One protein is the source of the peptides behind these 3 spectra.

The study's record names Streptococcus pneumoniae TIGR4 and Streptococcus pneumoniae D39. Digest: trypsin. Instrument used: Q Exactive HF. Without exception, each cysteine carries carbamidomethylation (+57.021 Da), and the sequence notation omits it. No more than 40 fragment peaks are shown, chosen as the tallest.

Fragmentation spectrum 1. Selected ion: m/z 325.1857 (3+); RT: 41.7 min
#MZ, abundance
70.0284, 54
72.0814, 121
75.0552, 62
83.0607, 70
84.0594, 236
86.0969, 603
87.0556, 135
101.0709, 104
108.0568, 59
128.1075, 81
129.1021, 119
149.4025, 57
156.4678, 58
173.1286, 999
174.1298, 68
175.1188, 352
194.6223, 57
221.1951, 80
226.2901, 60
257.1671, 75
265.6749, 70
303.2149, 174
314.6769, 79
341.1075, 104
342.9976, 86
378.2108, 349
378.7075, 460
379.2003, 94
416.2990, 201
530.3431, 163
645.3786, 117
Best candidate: SLQDNLKR
Confidence: secure, 99%
Competing matches: none in contention
Fragment annotation: {"immonium L/I": 86.0969, "immonium N": 87.0556, "immonium Q": 101.0709, "a2": 173.1286, "a2 iso1": 174.1298, "y1": 175.1188, "y4(2+)": 265.6749, "y2": 303.2149, "y5-NH3(2+)": 314.6769, "y6-H2O(2+)": 378.2108, "y6-NH3(2+)": 378.7075, "y3": 416.2990, "y4": 530.3431}

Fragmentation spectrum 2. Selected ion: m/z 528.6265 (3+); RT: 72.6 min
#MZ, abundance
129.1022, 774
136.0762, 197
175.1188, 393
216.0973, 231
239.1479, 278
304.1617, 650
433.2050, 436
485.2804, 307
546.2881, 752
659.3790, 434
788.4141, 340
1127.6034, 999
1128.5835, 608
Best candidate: LSQKPLEELLEER
Confidence: secure, 99%
Competing matches: none in contention
Fragment annotation: {"y1": 175.1188, "int SQ": 216.0973, "y2": 304.1617, "y3": 433.2050, "y4": 546.2881, "y5": 659.3790, "y6": 788.4141, "y9": 1127.6034}

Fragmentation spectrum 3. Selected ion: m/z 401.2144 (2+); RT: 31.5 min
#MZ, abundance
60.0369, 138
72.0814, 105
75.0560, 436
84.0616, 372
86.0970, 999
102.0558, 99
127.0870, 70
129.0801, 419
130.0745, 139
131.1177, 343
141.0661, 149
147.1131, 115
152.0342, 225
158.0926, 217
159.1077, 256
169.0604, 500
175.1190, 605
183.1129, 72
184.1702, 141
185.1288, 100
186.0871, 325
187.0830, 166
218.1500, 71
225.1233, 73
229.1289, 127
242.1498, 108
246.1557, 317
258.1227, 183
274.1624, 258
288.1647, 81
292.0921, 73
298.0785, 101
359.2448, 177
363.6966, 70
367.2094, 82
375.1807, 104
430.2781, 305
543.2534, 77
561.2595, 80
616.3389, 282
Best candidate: GQGEAIAR
Confidence: secure, 99%
Competing matches: none in contention
Fragment annotation: {"immonium L/I": 86.0970, "immonium E": 102.0558, "a2": 158.0926, "b2-NH3": 169.0604, "y1": 175.1190, "int AI": 185.1288, "b2": 186.0871, "y2-NH3": 229.1289, "y2": 246.1557, "y3": 359.2448, "y7-H2O(2+)": 363.6966, "y4": 430.2781, "y6": 616.3389}

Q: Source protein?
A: Acetyl-coenzyme A carboxylase carboxyl transferase subunit alpha (accA, Q04M48, Streptococcus pneumoniae).

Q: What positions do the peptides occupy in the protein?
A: SLQDNLKR (66-73), GQGEAIAR (119-126), LSQKPLEELLEER (236-248).

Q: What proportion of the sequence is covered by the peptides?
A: Coverage by residue: 29 of 255 (11%).